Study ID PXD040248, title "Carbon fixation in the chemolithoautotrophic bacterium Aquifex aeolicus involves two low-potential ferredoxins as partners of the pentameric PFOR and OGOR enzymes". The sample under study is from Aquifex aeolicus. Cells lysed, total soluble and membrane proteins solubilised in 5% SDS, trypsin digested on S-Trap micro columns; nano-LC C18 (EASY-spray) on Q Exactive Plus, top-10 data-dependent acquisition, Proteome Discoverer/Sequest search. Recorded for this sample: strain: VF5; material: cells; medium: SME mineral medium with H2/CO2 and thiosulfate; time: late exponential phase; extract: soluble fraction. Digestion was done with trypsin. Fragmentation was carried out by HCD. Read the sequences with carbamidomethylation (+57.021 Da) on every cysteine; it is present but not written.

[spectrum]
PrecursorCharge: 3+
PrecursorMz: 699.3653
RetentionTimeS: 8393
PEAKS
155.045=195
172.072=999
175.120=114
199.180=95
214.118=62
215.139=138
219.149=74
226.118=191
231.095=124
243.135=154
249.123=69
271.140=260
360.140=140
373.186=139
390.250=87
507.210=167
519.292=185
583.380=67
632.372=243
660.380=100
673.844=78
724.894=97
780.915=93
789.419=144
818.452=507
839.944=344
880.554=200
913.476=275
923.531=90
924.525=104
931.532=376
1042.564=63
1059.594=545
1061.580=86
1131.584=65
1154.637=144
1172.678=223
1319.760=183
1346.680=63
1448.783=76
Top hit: GNVFTEEFIQLWIESKR [99%]
Chemical formula: C97H146N24O28
Calculated mass: 2095.0738 Da
Species: Aquifex aeolicus
Observed mass: 2095.074 Da
Residues the ladder does not order: G1-N2, S15-K16
Ions assigned: 155.045 -> b2-NH3, 172.072 -> b2, 175.120 -> y1, 214.118 -> int NV, 215.139 -> int IE-CO, 243.135 -> int IE, 249.123 -> int FT, 271.140 -> b3, 360.140 -> int TEE, 390.250 -> y3, 507.210 -> int FTEE, 519.292 -> y4, 632.372 -> y5, 660.380 -> y10++, 724.894 -> y11++, 789.419 -> y12++, 818.452 -> y6, 839.944 -> y13++, 913.476 -> y14++, 931.532 -> y7, 1042.564 -> y8-NH3, 1059.594 -> y8, 1172.678 -> y9, 1448.783 -> y11
Likely co-fragmented peptide: LLEKVPSLVEQTLNTAEEVEKVAEK (4+, m/z 699.89): 583.380 -> b5, 880.554 -> b8, 1131.584 -> y10, 1346.680 -> y12